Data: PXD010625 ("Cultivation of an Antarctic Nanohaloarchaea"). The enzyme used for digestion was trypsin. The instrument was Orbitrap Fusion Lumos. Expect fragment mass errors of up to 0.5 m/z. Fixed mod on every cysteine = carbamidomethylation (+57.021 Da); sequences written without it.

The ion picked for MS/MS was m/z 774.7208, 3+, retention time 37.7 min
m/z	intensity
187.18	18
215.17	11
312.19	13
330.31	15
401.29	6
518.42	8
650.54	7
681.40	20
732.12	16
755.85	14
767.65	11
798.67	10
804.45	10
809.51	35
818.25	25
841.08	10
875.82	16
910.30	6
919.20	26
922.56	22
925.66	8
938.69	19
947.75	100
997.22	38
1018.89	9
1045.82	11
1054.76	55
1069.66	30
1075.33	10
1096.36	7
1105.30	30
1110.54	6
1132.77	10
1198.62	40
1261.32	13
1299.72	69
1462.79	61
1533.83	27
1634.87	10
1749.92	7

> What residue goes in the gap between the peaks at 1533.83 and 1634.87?
The spacing comes out at 101.04. That corresponds to threonine (T), residue mass 101.05.

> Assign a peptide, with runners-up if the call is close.
1) ITDVGSDTAYTEFIKYELTR [confident, 99%]

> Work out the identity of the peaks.
y4 518.42; y5 681.40; y6 809.51; y7 922.56; y8 1069.66; y9 1198.62; y10 1299.72; y10^2 650.54; y11 1462.79; y11^2 732.12; y12 1533.83; y12^2 767.65; y13 1634.87; y13^2 818.25; y14 1749.92; y14^2 875.82; y15^2 919.20; y16^2 947.75; y17^2 997.22; y18^2 1054.76; y19^2 1105.30; b2 215.17; b3 330.31; y16-H2O^2 938.69; y18-H2O^2 1045.82; b3-H2O 312.19; a2 187.18; a4 401.29

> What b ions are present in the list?
b2 and b3.

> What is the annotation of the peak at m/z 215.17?
At m/z 215.17 the ion is b2, which denotes the first 2 residues (IT), charge 1+.